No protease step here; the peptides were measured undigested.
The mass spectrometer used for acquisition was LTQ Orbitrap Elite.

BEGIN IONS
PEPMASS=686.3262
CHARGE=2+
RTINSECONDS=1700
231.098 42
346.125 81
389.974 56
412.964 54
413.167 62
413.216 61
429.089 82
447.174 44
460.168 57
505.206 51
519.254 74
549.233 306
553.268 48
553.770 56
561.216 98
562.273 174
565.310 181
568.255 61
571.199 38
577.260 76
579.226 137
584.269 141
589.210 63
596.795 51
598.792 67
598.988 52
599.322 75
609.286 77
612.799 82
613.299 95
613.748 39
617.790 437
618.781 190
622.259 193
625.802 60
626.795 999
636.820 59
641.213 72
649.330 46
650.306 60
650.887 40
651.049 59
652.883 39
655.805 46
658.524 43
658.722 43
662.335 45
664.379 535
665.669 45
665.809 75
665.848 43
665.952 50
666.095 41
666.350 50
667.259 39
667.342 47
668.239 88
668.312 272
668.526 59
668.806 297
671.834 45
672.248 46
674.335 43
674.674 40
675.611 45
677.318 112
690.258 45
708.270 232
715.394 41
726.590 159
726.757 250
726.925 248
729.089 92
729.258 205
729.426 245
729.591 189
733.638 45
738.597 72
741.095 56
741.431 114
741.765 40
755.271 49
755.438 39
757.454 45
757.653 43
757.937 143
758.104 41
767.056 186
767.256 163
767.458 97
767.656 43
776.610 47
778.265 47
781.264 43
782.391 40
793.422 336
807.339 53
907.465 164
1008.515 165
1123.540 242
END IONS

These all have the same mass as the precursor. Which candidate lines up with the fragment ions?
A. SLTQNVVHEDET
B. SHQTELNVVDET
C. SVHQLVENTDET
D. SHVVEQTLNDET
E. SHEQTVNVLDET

Answer: C

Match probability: 0.99
Assignments:
m/z 579.226: y5
m/z 708.270: y6 +E
m/z 807.339: y7 +V
m/z 565.310: b5
m/z 664.379: b6 +V
m/z 793.422: b7 +E
m/z 907.465: b8 +N
m/z 1008.515: b9 +T
m/z 1123.540: b10 +D
m/z 562.273: b10^2
m/z 626.795: b11^2 +E
m/z 231.098: y2-H2O
m/z 346.125: y3-H2O
m/z 447.174: y4-H2O
m/z 561.216: y5-H2O
m/z 690.258: y6-H2O
m/z 584.269: y10-H2O^2
m/z 553.268: b10-H2O^2
m/z 617.790: b11-H2O^2
m/z 677.318: parent-H2O^2
m/z 460.168: internal ENTD
m/z 553.770: b10-H2O^2 M+1